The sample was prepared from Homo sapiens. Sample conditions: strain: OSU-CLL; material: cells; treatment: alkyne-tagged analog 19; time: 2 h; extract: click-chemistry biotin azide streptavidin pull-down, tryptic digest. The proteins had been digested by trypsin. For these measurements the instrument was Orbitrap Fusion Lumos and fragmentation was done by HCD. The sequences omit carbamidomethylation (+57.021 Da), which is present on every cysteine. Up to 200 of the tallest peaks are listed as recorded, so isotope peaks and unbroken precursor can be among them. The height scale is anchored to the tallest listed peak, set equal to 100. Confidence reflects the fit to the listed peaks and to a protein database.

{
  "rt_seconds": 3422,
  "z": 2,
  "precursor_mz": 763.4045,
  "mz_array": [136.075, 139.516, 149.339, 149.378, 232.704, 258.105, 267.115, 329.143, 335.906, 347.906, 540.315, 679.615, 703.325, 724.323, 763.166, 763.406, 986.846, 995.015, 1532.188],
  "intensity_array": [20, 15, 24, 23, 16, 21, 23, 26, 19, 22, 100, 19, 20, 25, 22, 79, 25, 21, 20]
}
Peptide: QEAVQSPVFPPAQK
P(correct): 60%
Peak assignments:
258.105 → b2
329.143 → b3
540.315 → y5
763.406 → precursor++